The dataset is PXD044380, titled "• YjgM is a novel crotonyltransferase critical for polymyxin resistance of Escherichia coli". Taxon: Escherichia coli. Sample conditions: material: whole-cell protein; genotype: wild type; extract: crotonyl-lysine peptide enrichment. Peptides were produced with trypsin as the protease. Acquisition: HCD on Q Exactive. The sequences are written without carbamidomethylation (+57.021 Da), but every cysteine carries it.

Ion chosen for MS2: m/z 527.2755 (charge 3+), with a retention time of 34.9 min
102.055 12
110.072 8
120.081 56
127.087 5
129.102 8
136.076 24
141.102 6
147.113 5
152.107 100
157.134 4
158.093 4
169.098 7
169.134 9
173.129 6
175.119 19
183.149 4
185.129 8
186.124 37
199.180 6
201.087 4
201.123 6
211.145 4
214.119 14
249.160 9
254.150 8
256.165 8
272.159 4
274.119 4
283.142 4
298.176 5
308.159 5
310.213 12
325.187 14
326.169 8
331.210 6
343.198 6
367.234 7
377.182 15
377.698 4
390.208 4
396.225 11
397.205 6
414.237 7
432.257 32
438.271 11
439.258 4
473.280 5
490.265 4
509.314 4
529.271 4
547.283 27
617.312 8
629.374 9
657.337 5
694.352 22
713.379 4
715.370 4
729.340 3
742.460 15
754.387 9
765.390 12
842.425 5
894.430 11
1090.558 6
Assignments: 175.119 -> y1 +R, 331.210 -> y3 +GV, 432.257 -> y4 +T, 547.283 -> y5 +D, 694.352 -> y6 +F, 765.390 -> y7 +A, 894.430 -> y8 +E, 1090.558 -> y9 +K[+68.0262], 214.119 -> b2 +NV, 377.182 -> b3 +Y, 490.265 -> b4 +I, 158.093 -> y1-NH3, 529.271 -> y5-H2O, 186.124 -> a2, 201.087 -> int(EA), 298.176 -> int(K[+68.0262]E-CO), 308.159 -> int(K[+68.0262]E-H2O), 310.213 -> int(IK[+68.0262]), 326.169 -> int(K[+68.0262]E), 439.258 -> int(IK[+68.0262]E), 102.055 -> Imm-E, 120.081 -> Imm-F, 136.076 -> Imm-Y
Shortlist:
1. NVYIK[+68.0262]EAFDTGVR - 0.99
Chemical formula: C72H110N18O22 | Intensity explained: 49% | Precursor neutral mass: 1578.805 Da | Order not shown by the fragments: N1-V2, G11-V12